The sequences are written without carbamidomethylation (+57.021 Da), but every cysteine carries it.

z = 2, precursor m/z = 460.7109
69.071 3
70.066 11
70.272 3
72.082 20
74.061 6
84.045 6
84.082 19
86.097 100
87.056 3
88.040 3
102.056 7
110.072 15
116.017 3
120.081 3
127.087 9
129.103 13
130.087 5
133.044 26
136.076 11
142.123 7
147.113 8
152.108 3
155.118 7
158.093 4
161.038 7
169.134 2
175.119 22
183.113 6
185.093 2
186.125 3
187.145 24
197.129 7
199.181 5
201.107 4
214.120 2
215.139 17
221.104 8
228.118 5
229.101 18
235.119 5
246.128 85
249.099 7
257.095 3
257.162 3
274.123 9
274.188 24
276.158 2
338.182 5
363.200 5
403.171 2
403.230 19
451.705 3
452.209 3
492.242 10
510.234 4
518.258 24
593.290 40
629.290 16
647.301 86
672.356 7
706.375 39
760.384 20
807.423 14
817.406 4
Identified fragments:
m/z 86.097: imm. L/I
m/z 647.301: y5
m/z 246.128: a2
m/z 133.044: a1
m/z 518.258: y4
m/z 274.188: y2
m/z 175.119: y1
m/z 72.082: imm. V
m/z 760.384: y6
m/z 403.230: y3
m/z 629.290: y5-H2O
m/z 274.123: b2
m/z 102.056: imm. E
m/z 84.045: imm. E-H2O
m/z 158.093: y1-NH3
m/z 257.162: y2-NH3
m/z 88.040: imm. D
m/z 451.705: precursor-H2O 2+
m/z 452.209: precursor-H2O 2+ isotope
Top candidate: CLEDEVR, secure
Modifications: only the fixed ones
Molecular formula: C36H61N11O15S
Calculated monoisotopic mass: 919.4069 Da
Precursor error: +0.3 ppm
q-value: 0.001
Protein: L-seryl-tRNA(Sec) selenium transferase (selA, A0A7H8UCV8)
Protein positions: 448-454
Taxon: Enterobacter cloacae
Neutral mass: 919.407 Da
Residues whose order the peaks leave open: none

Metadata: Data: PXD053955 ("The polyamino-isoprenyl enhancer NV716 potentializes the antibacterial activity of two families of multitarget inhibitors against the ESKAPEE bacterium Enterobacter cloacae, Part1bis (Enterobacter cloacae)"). The sample under study is from Enterobacter cloacae. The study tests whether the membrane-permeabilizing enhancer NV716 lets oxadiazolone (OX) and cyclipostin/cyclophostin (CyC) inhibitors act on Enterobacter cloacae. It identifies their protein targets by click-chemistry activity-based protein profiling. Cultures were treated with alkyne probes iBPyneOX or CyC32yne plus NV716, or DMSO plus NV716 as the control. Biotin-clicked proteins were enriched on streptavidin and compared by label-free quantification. Sample conditions: strain: ATCC 23355; material: cell lysate; extract: streptavidin enrichment of click-labelled proteins. Peptides were generated by digestion with trypsin. Recorded on Q Exactive Plus. Where isotope peaks gave a fragment's charge, it was converted to its singly charged m/z.